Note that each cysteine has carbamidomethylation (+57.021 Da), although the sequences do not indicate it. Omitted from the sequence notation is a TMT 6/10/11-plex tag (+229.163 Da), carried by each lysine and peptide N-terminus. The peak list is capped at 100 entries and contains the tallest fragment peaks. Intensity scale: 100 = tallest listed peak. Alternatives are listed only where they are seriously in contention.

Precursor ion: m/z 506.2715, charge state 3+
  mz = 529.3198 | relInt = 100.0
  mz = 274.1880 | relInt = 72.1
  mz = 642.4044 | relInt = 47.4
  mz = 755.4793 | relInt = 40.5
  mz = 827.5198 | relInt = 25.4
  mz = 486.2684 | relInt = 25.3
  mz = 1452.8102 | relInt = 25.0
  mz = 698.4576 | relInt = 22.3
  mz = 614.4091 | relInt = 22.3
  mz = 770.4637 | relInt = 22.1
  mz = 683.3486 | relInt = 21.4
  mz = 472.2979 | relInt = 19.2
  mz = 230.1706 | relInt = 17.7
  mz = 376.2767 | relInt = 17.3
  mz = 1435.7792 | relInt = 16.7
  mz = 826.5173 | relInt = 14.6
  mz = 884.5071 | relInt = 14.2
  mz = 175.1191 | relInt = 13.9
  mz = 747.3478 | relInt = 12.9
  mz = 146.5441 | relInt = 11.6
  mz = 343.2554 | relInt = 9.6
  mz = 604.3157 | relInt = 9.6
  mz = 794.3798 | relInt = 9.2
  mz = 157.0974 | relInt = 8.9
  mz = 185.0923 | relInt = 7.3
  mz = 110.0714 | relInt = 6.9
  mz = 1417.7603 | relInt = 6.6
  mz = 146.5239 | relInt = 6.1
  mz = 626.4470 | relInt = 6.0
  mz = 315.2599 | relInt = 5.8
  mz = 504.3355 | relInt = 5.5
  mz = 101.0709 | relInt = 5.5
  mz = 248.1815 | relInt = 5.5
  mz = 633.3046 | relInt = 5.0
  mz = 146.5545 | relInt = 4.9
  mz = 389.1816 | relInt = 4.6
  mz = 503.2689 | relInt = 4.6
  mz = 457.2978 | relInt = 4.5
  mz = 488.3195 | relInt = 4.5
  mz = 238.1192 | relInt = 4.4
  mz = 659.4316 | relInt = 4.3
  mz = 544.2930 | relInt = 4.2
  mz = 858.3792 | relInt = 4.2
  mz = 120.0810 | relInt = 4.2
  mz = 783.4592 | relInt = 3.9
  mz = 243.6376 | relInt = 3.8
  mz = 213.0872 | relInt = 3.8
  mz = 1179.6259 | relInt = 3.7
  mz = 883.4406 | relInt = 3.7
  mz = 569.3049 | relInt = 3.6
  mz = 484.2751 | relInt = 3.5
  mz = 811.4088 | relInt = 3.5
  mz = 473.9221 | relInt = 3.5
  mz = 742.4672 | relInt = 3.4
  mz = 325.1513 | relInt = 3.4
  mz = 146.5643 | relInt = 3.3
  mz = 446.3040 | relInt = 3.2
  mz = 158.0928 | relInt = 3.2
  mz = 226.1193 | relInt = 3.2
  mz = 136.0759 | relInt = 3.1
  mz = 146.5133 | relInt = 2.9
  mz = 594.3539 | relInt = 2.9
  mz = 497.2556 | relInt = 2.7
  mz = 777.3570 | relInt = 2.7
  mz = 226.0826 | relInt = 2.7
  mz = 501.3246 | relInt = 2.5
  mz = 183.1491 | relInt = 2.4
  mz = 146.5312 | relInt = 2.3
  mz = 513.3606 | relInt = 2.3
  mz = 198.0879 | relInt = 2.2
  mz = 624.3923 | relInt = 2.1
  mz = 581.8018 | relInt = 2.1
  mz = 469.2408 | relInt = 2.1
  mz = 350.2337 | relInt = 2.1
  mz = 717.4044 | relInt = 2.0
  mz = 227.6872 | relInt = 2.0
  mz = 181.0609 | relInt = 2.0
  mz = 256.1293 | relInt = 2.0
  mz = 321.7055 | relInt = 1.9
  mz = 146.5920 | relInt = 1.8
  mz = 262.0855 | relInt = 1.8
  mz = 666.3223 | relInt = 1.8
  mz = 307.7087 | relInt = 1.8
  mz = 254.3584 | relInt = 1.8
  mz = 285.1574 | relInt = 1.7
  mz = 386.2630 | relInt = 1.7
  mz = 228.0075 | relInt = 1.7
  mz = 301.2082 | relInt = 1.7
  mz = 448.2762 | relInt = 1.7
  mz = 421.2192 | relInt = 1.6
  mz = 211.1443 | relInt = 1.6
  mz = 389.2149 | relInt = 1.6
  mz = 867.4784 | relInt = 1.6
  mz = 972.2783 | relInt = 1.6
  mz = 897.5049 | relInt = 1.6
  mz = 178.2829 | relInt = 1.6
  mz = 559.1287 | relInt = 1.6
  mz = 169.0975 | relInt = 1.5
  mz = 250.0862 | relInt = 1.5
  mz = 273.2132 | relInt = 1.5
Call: IEGIQNM[Oxidation]PN[Deamidated]VR
How sure: confident
Competing matches: none
Modifications: oxidation on M7 and deamidation on N9
Mass error: +0.6 ppm
Bonds covered: 10 of 10
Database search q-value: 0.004
Protein match: Sarcosine dehydrogenase, mitochondrial (Sardh, Q99LB7)
Residues: 302-312
Order taken from the database: none
Peak annotations:
175.1191  y1
274.1880  y2
389.2149  y3
486.2684  y4
243.6376  y4++
633.3046  y5
747.3478  y6
343.2554  b1
472.2979  b2
529.3198  b3
642.4044  b4
770.4637  b5
884.5071  b6
158.0928  y1-NH3
469.2408  y4-NH3
569.3049  y5-CH4SO
683.3486  y6-CH4SO
811.4088  y7-CH4SO
858.3792  y7-NH3
624.3923  b4-H2O
867.4784  b6-NH3
1179.6259  b9-CH4SO
315.2599  a1
501.3246  a3
614.4091  a4
742.4672  a5
185.0923  internal-PN[Deamidated]-CO
213.0872  internal-PN[Deamidated]
262.0855  internal-NM[Oxidation]
101.0709  Q immonium
230.1706  cleaved tag

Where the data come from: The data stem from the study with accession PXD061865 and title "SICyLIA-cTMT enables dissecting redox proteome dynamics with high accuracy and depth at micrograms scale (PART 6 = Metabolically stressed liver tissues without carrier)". Taxonomy: Mus musculus. Experimental condition: strain: C57BL/6J background; material: liver; tmt channels: wild type and ob/ob mouse livers. Peptides were generated by digestion with trypsin. Instrument for these spectra: Orbitrap Fusion Lumos. Note that fragments of known charge are reported as if singly charged.